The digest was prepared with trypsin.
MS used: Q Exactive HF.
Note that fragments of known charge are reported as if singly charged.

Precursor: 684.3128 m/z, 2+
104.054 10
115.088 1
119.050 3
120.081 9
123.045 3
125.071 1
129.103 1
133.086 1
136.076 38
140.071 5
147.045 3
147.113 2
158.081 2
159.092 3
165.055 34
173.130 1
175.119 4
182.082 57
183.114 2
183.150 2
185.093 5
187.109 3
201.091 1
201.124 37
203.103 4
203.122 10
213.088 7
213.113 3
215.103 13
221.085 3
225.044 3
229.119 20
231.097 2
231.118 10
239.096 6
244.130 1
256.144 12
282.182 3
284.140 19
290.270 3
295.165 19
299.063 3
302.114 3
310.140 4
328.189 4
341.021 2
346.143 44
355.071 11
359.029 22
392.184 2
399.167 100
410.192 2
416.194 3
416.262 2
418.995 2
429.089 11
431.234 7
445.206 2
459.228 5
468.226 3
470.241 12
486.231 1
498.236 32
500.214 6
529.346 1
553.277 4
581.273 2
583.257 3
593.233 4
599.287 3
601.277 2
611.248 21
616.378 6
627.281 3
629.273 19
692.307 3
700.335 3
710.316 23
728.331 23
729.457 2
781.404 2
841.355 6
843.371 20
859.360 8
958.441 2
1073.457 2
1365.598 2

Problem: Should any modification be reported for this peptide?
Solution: The answer is no.

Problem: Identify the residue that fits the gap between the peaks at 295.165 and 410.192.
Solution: The step is 115.027; aspartate (D) has residue mass 115.027 and matches it.

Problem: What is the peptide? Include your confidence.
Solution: ETPWDVMVDLY (0.99)

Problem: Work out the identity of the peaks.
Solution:
182.08  y1
295.17  y2
410.19  y3
231.10  b2
728.33  b6
859.36  b7
958.44  b8
1073.46  b9
392.18  y3-H2O
213.09  b2-H2O
310.14  b3-H2O
611.25  b5-H2O
710.32  b6-H2O
841.36  b7-H2O
203.10  a2
700.34  a6
328.19  internal-VDL
346.14  internal-DVM
399.17  internal-PWD
459.23  internal-MVDL
498.24  internal-PWDV
500.21  internal-TPWD
629.27  internal-PWDVM
104.05  imm. M
136.08  imm. Y
159.09  imm. W

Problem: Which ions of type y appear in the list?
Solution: y1, y2 and y3.

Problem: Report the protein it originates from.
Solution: Small ribosomal subunit protein uS2 (RPS0, A0A8S8ZKC6), residues 195 to 205.

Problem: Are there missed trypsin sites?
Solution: Missed cleavages: none.